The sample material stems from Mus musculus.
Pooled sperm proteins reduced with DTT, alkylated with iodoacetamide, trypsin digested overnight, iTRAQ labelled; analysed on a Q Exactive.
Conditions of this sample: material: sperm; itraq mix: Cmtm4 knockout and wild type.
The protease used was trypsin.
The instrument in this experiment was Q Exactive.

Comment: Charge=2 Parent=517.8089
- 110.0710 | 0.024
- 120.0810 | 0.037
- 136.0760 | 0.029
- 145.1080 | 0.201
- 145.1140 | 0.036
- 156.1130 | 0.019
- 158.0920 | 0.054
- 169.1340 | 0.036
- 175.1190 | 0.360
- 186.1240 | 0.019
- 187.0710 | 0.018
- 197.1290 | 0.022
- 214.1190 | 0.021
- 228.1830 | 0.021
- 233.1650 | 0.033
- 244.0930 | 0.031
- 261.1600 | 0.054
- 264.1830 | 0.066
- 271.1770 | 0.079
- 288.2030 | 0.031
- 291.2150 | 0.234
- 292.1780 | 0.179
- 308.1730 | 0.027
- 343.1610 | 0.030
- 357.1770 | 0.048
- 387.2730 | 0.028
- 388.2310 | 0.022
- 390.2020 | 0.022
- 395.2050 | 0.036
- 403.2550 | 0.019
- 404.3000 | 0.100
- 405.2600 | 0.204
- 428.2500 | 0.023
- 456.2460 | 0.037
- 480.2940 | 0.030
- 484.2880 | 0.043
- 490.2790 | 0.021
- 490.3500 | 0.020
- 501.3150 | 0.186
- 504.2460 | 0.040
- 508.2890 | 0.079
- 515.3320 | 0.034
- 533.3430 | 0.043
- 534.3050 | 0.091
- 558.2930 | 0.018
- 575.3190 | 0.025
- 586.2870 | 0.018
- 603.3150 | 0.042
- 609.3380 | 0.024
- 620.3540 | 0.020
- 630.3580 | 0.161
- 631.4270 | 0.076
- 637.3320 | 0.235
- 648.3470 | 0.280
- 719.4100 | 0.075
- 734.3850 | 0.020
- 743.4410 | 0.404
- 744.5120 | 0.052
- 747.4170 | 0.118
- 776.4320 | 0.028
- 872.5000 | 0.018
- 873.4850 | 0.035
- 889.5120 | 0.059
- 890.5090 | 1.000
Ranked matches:
#1 (+144.10)-FLQDVLR, 95%
PTMs: an iTRAQ 4-plex tag on the N-terminus
Formula: C45[13C]3H79N12[15N]O12
Monoisotopic mass: 1033.6042 Da
Intensity explained: 43%
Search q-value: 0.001
Protein match: DBF4-type zinc finger-containing protein 2 homolog (Zdbf2, Q5SS00)
Location: 43-49
Organism: Mus musculus
Precursor neutral mass: 1033.603 Da
Order not shown by the fragments: Q3-D4
Annotation:
y6	743.4410
y1	175.1190
b4	648.3470
b2	405.2600
tag ion	145.1080
b1	292.1780
y5	630.3580
b5	747.4170
y2-NH3	271.1770
a1	264.1830
y1-NH3	158.0920
int LQD	357.1770
y4-H2O	484.2880
imm F	120.0810
int LQDV	456.2460
y2	288.2030
int QDV	343.1610
y3	387.2730
a4	620.3540